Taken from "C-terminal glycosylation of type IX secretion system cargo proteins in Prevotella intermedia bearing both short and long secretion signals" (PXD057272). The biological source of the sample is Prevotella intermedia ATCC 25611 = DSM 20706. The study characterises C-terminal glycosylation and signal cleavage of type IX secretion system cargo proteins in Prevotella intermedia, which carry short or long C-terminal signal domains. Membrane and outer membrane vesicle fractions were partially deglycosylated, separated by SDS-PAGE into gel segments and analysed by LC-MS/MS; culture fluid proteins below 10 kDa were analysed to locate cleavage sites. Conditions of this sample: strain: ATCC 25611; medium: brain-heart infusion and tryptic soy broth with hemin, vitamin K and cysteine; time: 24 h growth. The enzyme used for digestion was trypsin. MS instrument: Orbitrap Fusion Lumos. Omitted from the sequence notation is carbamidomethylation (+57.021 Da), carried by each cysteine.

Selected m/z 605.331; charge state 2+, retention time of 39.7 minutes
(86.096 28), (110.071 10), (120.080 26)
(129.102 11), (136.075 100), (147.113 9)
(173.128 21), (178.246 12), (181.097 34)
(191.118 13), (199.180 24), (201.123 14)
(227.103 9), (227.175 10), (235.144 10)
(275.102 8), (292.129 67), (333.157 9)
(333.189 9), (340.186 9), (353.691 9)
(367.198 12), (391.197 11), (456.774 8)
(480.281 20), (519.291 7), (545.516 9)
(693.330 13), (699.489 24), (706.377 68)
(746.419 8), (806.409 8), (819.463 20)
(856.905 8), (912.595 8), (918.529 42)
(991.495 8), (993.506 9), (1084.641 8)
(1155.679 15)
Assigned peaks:
- y1 +K, 147.113
- y3 +GY, 367.198
- y4 +I, 480.281
- y6 +PE, 706.377
- y6(2+), 353.691
- y7 +L, 819.463
- y8 +V, 918.529
- b2 +YQ, 292.129
- b3 +V, 391.197
- y1-18, 129.102
- b2-17, 275.102
- internal PE, 227.103
- internal LPE, 340.186
- immonium L/I, 86.096
- immonium Y, 136.075
Possible sequences:
1) YQVLPEIGYK, 0.99
Elemental formula: C58H88N12O16 | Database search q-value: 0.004 | Observed mass: 1208.647 Da